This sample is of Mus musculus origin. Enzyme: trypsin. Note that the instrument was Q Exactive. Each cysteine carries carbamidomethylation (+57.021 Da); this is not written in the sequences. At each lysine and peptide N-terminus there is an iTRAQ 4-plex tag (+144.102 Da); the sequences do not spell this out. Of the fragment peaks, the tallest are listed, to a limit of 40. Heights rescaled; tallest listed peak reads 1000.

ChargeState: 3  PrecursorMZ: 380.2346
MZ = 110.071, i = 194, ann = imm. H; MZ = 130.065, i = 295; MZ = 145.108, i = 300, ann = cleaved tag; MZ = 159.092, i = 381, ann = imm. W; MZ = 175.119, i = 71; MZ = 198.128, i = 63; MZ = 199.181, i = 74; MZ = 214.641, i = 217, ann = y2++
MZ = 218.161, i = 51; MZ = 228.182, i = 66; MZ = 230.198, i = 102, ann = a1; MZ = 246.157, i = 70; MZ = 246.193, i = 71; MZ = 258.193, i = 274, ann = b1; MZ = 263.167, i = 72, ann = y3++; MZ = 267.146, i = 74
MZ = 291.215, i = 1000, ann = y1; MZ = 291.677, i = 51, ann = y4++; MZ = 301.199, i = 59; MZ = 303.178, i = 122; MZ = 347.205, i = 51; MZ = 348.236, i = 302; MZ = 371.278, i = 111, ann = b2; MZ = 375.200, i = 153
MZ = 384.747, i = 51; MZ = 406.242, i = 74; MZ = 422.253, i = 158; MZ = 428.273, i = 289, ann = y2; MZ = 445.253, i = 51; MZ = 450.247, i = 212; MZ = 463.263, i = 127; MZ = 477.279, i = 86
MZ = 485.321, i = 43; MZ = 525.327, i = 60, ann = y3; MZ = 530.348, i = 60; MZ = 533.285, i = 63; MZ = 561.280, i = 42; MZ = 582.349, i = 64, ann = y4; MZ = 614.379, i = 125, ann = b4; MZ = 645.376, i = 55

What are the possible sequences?
LIWGPHK
How sure: fairly high, 90%

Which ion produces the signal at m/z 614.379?
The peak at m/z 614.379 belongs to b4, i.e. the first 4 residues (LIWG), charge 1+.

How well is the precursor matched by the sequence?
The m/z calculates to 380.2374, so the error is -7.2 ppm.